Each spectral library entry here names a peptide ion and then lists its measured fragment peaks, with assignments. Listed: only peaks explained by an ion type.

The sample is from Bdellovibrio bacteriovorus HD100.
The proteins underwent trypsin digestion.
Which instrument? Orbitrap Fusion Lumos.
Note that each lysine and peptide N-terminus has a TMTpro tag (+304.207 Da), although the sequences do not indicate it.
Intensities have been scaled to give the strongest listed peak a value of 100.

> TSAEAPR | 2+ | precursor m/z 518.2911
255.14:66 y2-NH3
272.17:28 y2
305.21:5 whole tag
325.20:2 y3-H2O
326.18:18 y3-NH3
343.21:92 y3
378.27:3 a1
406.26:13 b1
454.25:3 y4-H2O
472.25:5 y4
475.28:5 b2-H2O
493.29:10 b2
509.28:11 prec-H2O^2
536.33:8 a3
543.29:10 y5
546.32:3 b3-H2O
564.33:28 b3
630.32:16 y6
665.38:17 a4
693.37:100 b4
736.41:12 a5
746.40:5 b5-H2O
764.41:62 b5
Confidence: 99%

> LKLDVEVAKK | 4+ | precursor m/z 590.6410
305.21:49 whole tag
390.30:8 a1
418.30:31 b1
425.80:16 b2^2
442.32:9 y2^2
451.32:49 y1
477.83:14 y3^2
482.35:13 b3^2
527.37:21 y4^2
539.86:100 b4^2
637.08:9 b9^3
641.42:39 y6^2
653.91:28 b6^2
698.94:8 y7^2
883.63:6 y2
1281.84:7 y6
1306.83:6 b6
Confidence: 99%

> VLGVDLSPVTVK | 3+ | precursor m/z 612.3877
169.13:25 internal PV-CO
197.13:13 internal PV
201.12:6 internal LS
280.16:12 internal LSP-H2O
298.14:6 internal DLS-H2O
298.17:10 internal LSP
305.21:8 whole tag
316.15:3 internal DLS
376.29:8 a1
385.21:8 internal LGVD
404.28:34 b1
415.28:6 y5-H2O^2
424.28:10 y5^2
451.32:74 y1
517.37:21 b2
550.39:41 y2
574.39:36 b3
645.46:4 a4
651.43:77 y3
673.46:29 b4
750.51:12 y4
788.48:100 b5
847.55:29 y5
873.57:3 a6
901.57:19 b6
934.59:4 y6
960.60:4 a7
970.59:20 b7-H2O
988.60:29 b7
Confidence: 99%

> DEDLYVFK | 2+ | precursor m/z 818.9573
420.24:56 b1
598.39:83 y2
664.31:100 b3
777.40:73 b4
940.46:63 b5
1039.53:99 b6
Confidence: 99%

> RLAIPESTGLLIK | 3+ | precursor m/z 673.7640
227.10:5 internal PE
231.16:5 b1^2
305.21:5 whole tag
314.13:5 internal PES
323.22:8 b3^2
379.76:8 b4^2
451.32:100 y1
492.81:26 b6^2
536.33:14 b7^2
564.40:72 y2
586.85:16 b8^2
615.36:75 b9^2
671.90:68 b10^2
677.49:36 y3
728.45:44 b11^2
730.53:12 a4
741.49:17 b4-NH3
758.52:17 b4
790.57:7 y4
847.59:11 y5
984.62:7 b6
1229.71:12 b9
1342.80:10 b10
1343.80:13 b10 iso1
1427.89:8 y11-H2O
1455.89:9 b11
Confidence: 99%